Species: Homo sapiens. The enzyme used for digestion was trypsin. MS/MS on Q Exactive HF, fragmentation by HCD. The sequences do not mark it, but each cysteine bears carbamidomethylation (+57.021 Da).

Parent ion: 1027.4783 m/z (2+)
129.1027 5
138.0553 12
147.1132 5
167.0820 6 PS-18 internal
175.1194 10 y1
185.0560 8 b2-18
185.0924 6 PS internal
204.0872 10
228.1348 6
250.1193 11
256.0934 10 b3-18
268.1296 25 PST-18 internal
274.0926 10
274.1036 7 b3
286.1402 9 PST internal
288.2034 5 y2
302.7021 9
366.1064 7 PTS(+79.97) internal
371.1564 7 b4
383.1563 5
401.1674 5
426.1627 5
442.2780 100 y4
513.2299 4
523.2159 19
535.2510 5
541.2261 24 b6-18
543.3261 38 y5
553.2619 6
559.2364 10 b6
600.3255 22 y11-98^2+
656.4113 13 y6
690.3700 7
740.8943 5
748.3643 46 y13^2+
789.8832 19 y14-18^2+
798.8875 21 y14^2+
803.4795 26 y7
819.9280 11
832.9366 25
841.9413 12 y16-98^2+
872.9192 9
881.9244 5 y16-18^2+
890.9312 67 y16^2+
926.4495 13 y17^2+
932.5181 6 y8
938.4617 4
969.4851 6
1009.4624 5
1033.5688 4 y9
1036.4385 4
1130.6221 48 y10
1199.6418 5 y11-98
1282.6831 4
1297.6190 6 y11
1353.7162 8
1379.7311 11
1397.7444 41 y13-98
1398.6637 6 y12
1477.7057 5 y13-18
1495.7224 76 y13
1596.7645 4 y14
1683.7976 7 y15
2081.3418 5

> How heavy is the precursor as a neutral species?
The expression (m/z − 1.00728) × 2 evaluates to 2052.942 Da.

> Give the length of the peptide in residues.
Number of residues: 19.

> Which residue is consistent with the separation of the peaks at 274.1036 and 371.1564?
Taking the difference yields 97.0528, in agreement with proline (P), residue mass 97.0528.

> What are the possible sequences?
DSAPSTPTS(+79.97)PTEFLTPGLR [99%]

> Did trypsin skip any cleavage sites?
Count: 0.